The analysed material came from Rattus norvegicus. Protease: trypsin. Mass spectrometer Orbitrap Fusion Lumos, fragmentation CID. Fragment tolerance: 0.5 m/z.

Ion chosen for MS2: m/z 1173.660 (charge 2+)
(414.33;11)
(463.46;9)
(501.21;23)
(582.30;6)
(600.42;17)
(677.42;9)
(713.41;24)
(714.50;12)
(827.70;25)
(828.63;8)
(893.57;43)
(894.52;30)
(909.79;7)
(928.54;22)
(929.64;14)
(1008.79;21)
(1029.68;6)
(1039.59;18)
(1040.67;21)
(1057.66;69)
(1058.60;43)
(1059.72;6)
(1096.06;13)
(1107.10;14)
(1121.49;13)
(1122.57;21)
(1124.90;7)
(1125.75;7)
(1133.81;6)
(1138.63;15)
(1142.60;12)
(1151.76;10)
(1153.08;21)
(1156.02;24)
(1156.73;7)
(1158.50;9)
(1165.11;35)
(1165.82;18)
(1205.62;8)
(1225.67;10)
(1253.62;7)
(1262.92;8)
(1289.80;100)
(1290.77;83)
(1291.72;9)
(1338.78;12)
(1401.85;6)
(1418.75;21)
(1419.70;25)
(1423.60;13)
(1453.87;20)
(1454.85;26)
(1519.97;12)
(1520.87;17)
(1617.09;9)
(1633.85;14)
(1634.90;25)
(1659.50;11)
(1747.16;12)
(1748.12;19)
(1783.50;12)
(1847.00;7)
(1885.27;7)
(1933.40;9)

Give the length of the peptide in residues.
A total of 18 residues.

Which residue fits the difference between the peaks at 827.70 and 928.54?
The gap is 100.84, which matches threonine (T), residue mass 101.05.

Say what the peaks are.
y10 1289.80
y10 isotope 1290.77
b8 1057.66
b8 isotope 1058.60
y6 893.57
p-18(2+) 1165.11
y6 isotope 894.52
b6 827.70
b5 713.41
b3 501.21
b7 928.54
y11 1418.75
b8-17 1040.67
y7 1008.79
b12 1453.87
b8-18 1039.59
b4 600.42
b7 isotope 929.64
y13 1633.85
y8 1121.49
b11 1338.78
y12 1519.97
y14 1747.16
b5 isotope 714.50
b2 414.33
b10 1225.67
y2 463.46
y4 677.42
b6 isotope 828.63
a8 1029.68
y11-17 1401.85
b4-18 582.30

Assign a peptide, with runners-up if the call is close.
[TMT6plex]-LASVLNTEPALDSELTSK[TMT6plex]
Confidence: 99%